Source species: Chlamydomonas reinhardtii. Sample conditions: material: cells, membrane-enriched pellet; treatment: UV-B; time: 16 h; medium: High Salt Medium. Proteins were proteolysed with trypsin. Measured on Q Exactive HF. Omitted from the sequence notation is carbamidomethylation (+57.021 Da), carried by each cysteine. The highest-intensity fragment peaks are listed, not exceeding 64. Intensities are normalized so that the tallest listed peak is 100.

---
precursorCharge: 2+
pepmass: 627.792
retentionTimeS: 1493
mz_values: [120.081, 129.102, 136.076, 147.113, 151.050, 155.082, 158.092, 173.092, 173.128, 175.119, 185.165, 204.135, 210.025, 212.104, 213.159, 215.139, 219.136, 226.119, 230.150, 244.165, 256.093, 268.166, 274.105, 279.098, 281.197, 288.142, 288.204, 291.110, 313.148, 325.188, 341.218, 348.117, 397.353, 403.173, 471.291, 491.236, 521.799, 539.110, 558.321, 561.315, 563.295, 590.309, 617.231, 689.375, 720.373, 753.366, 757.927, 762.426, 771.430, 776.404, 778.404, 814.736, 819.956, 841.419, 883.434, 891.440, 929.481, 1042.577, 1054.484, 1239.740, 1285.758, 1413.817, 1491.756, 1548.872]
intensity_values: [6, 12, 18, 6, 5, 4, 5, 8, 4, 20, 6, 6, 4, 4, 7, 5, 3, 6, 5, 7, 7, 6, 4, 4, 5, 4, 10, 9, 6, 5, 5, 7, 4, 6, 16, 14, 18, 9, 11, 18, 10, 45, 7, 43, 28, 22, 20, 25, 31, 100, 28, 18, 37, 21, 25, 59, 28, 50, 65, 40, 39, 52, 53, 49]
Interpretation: AEYDSVVANMR 0.99
Share of listed intensity explained: 32%
Bond coverage: 7 of 10
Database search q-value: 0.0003
Marked peaks: 175.119 is y1; 491.236 is y4; 590.309 is y5; 689.375 is y6; 776.404 is y7; 891.440 is y8; 1054.484 is y9; 158.092 is y1-NH3; 403.173 is y3-NH3; 173.092 is a2; 136.076 is immonium Y